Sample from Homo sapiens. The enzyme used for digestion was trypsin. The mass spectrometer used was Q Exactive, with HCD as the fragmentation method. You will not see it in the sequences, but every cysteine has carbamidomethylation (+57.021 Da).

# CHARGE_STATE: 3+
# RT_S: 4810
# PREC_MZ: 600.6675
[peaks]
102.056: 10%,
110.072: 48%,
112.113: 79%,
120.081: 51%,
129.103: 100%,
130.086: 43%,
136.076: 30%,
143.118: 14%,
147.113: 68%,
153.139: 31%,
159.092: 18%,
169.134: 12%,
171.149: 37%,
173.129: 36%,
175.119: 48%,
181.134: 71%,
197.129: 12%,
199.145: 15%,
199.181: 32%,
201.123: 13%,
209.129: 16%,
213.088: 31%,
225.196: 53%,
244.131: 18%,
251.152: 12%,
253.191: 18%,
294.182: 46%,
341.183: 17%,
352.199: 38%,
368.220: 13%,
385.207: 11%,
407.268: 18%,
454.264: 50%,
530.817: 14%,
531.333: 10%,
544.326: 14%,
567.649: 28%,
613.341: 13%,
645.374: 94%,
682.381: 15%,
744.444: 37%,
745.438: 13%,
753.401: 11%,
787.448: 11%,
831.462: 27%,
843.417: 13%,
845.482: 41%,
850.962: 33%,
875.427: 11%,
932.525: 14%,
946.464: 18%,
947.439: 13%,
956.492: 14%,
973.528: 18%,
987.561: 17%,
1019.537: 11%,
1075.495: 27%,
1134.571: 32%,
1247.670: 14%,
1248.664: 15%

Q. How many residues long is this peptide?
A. It has 16 residues.

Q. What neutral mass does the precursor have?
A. 1798.981 Da. Working: subtract the proton mass 1.00728 from the m/z, then multiply by 3.

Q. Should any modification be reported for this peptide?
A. None to report.

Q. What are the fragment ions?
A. 147.113 (y1); 294.182 (y2); 407.268 (y3); 544.326 (y4); 645.374 (y5); 744.444 (y6); 845.482 (y7); 932.525 (y8); 1134.571 (y10); 1247.670 (y11); 850.962 (y15^2+); 567.649 (y15^3+); 197.129 (b2); 129.103 (y1-H2O); 130.086 (y1-NH3); 169.134 (a2); 341.183 (int PDK); 352.199 (int THL); 454.264 (int PDKL); 682.381 (int PDKLLD); 110.072 (imm(H)); 120.081 (imm(F)); 1248.664 (y11 iso1)

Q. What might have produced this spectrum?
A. VPDKLLDSSTVTHLFK (confidence 0.99)